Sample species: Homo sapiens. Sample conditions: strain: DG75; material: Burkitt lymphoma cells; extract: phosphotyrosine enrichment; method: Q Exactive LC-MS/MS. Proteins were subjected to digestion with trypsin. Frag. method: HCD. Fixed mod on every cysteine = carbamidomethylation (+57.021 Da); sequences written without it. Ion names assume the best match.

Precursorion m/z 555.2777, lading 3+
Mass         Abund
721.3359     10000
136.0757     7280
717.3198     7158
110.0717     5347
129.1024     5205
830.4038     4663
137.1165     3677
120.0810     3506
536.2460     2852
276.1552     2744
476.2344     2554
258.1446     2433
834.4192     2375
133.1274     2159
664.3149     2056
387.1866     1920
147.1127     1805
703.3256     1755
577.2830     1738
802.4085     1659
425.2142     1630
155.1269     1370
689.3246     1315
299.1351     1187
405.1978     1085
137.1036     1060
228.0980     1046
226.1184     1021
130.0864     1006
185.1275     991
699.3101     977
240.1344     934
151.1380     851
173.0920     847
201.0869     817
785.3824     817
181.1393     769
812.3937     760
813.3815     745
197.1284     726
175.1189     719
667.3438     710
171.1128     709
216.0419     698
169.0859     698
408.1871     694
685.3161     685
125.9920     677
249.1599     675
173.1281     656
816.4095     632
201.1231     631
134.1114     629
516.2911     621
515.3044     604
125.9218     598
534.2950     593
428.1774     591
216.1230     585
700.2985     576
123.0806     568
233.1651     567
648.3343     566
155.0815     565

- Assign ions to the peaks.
  129.1024 -> y1-H2O+, 130.0864 -> y1-NH3+, 136.0757 -> Imm-Y, 147.1127 -> y1+, 155.0815 -> a2+, 171.1128 -> int LG, 173.0920 -> int TA, 201.0869 -> int AE, 258.1446 -> y2-H2O+, 276.1552 -> y2+, 387.1866 -> y3-H2O+, 405.1978 -> y3+, 408.1871 -> b4-NH3+, 425.2142 -> b4+, 476.2344 -> y4+, 534.2950 -> int KEYL, 536.2460 -> b5-H2O+, 577.2830 -> y5+, 664.3149 -> y6+, 689.3246 -> a6+, 699.3101 -> b6-H2O+, 700.2985 -> b6-NH3+, 703.3256 -> y7-H2O+, 717.3198 -> b6+, 721.3359 -> y7+, 802.4085 -> a7+, 812.3937 -> b7-H2O+, 813.3815 -> b7-NH3+, 816.4095 -> y8-H2O+, 830.4038 -> b7+, 834.4192 -> y8+

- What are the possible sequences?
  (pyro)-QANKEYLLGSTAEEK
Confidence: near certain, 99%
Could also be: none found

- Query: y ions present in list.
  y1, y2, y3, y4, y5, y6, y7 and y8.

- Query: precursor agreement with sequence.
  The mass error is +0.7 ppm, as the calculated m/z is 555.2773.